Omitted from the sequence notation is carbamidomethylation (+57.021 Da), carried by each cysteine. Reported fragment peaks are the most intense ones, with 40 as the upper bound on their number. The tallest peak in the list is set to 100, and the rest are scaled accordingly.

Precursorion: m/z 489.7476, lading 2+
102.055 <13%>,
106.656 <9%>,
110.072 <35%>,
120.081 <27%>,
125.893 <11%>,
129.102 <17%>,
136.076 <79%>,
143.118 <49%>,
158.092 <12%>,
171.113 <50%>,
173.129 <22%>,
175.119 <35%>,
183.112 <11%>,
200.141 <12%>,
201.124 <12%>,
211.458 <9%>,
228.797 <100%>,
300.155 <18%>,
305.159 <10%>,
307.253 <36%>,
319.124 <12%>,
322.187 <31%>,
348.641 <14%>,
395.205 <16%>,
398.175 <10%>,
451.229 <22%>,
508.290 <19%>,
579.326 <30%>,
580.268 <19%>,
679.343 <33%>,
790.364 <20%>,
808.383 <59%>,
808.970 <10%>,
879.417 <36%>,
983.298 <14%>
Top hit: VAEVEEFR [99%]
Modified residues: none | Monoisotopic mass: 977.4818 Da | Share of listed intensity explained: 45% | Cleavages seen: 7 of 7 | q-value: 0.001 | Stretches of unproven order: none
Peak identities:
102.055 <13%> (imm(E)),
106.656 <9%> (?),
110.072 <35%> (?),
120.081 <27%> (imm(F)),
125.893 <11%> (?),
129.102 <17%> (?),
136.076 <79%> (?),
143.118 <49%> (a2),
158.092 <12%> (y1-NH3),
171.113 <50%> (b2),
173.129 <22%> (?),
175.119 <35%> (y1),
183.112 <11%> (?),
200.141 <12%> (?),
201.124 <12%> (?),
211.458 <9%> (?),
228.797 <100%> (?),
300.155 <18%> (b3),
305.159 <10%> (y2-NH3),
307.253 <36%> (?),
319.124 <12%> (?),
322.187 <31%> (y2),
348.641 <14%> (?),
395.205 <16%> (?),
398.175 <10%> (?),
451.229 <22%> (y3),
508.290 <19%> (?),
579.326 <30%> (?),
580.268 <19%> (y4),
679.343 <33%> (y5),
790.364 <20%> (?),
808.383 <59%> (y6),
808.970 <10%> (?),
879.417 <36%> (y7),
983.298 <14%> (?)

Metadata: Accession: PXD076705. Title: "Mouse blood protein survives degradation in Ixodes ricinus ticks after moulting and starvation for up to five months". The sample is from Ixodes ricinus. Sample conditions: material: whole tick protein extract (pooled ticks). Digest: trypsin. Peptides were fragmented with HCD and the spectra were recorded on Q Exactive HF.